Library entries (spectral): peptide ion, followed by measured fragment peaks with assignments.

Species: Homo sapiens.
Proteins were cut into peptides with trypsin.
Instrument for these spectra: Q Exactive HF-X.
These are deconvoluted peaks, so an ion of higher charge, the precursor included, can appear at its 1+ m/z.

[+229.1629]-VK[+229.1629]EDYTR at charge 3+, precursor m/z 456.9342
110.071;17
112.087;7 "imm(R-NH3)"
115.087;3
116.071;4
120.081;4
136.076;9 "imm(Y)"
158.092;9 "y1-NH3"
161.074;3
175.119;35 "y1"
189.069;3
213.962;3
214.128;3
230.129;9
230.170;52 "tag ion"
231.113;6
248.139;4
248.181;6
258.124;4
259.140;3 "y2-NH3"
305.698;3
329.238;3 "b1"
330.270;4
344.213;16
349.243;12
358.229;3
359.171;3
373.185;3
376.276;20
415.286;14
416.729;3
425.243;77
429.301;7
429.337;4
439.230;26 "y3"
490.319;12
513.335;15
554.257;4 "y4"
573.356;10
611.391;12
686.498;4 "b2"
691.350;8
695.358;3
772.439;8
776.448;5
815.538;7 "b3"
830.473;11
894.469;5
930.566;61 "b4"
1026.618;3
1040.559;7 "y6"
1052.536;5
1054.531;4
1058.559;4
1060.551;6
1065.636;3 "a5"
1093.630;10 "b5"
1139.625;6
1193.634;4
1196.645;8
1210.661;36
1213.669;55
1324.764;4
1350.779;4
1368.788;100 "parent"
Match confidence: 0.99

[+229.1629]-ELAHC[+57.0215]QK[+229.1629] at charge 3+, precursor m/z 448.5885
101.071;21 "imm(Q)"
110.071;91 "imm(H)"
112.087;7
133.043;9 "imm(C(cam))"
156.077;8
158.092;10
175.119;47
221.103;5
230.170;73 "tag ion"
248.180;10
257.171;9
272.135;7
290.182;7
306.167;27
314.165;7
331.218;7 "a1"
345.196;5
359.212;28 "b1"
373.251;11
376.275;85 "y1"
388.239;7
401.763;8
409.779;7
414.771;7
416.744;14
417.245;50
423.776;35
432.265;8
443.275;9
460.260;52
472.296;20 "b2"
487.307;9 "y2-NH3"
499.298;9
504.334;13 "y2"
512.303;5
513.334;41
514.847;15
528.844;11
543.336;50 "b3"
558.340;10
574.347;25
580.359;9
585.351;13
591.374;7
612.331;50
624.364;11
628.324;17
652.398;8 "a4"
664.365;20 "y3"
675.354;7
680.393;7 "b4"
701.403;8
702.406;19
738.346;8
789.377;14
830.466;6
896.475;53
1028.584;8
1034.605;5
1036.597;5
1145.682;27
1172.692;10
1186.707;100
1189.716;68
Match confidence: 0.99